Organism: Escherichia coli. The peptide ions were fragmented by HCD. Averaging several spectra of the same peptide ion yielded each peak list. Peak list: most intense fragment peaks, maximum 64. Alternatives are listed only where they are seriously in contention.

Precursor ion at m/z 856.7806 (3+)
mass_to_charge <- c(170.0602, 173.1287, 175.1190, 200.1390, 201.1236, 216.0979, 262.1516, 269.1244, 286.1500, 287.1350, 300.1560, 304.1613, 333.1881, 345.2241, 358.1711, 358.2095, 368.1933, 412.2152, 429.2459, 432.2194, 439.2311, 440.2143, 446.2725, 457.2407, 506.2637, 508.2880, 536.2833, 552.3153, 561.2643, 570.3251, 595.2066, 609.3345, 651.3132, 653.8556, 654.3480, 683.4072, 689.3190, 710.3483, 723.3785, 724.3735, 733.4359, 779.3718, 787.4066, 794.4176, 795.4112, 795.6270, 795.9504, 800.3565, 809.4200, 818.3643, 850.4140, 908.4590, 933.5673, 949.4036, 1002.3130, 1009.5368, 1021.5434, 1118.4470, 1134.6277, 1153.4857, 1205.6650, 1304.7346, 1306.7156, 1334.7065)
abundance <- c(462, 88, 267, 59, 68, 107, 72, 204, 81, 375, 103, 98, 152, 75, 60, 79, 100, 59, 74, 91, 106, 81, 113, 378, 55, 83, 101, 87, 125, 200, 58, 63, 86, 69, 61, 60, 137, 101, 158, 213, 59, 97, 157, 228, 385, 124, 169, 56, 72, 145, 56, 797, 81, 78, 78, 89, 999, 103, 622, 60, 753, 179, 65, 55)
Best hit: M[+15.9949]M[+15.9949]GAEGLKKASQVAILNANYIASR - high, 99%
Modifications: oxidation on M1 and oxidation on M2; Elemental formula: C109H186N32O35S2; Monoisotopic mass: 2567.3200 Da; Explained intensity: 51%; Protein match: Glycine dehydrogenase (decarboxylating) (gcvP, P33195); Protein positions: 772-795; Protein's organism: Escherichia coli; Residues whose order the peaks leave open: M1-Q12
Assignments: 175.1190 is y1, 200.1390 is int(KA), 216.0979 is int(SQ), 262.1516 is y2, 269.1244 is int(ASQ-H2O), 287.1350 is int(ASQ), 300.1560 is int(EGL), 333.1881 is y3, 429.2459 is y4-NH3, 446.2725 is y4, 609.3345 is y5, 723.3785 is y6, 794.4176 is y7, 908.4590 is y8, 1021.5434 is y9, 1134.6277 is y10, 1205.6650 is y11, 1304.7346 is y12